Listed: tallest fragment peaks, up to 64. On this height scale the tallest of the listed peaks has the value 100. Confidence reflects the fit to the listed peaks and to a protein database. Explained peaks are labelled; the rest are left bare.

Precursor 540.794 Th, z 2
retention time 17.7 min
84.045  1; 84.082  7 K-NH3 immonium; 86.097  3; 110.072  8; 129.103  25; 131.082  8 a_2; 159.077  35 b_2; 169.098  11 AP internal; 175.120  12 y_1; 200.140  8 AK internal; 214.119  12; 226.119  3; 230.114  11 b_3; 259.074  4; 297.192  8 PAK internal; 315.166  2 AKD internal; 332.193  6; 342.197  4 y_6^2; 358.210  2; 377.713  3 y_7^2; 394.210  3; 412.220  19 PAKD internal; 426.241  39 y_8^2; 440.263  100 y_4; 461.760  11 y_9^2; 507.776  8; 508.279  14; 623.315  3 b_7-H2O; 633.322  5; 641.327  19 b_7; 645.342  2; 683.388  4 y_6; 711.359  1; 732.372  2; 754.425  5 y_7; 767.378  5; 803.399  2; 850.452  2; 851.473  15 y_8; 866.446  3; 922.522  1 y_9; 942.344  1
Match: SAAPAKDPPAR, near certain
Chemical formula: C46H77N15O15; Calculated monoisotopic mass: 1079.5724 Da; Explained intensity: 74%; Protein match: Treacle protein (Tcof1, O08784); Location: 224-234; Neutral mass: 1079.573 Da; Order not shown by the fragments: S1-A2, K6-D7, P8-A10

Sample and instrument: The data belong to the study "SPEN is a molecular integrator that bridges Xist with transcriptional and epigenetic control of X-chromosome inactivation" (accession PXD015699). Source species: Mus musculus. Sample details: material: nuclear extract; extract: GFP-trap immunoprecipitate. Proteins were cut into peptides with trypsin. Run on Q Exactive HF-X, fragmented with HCD.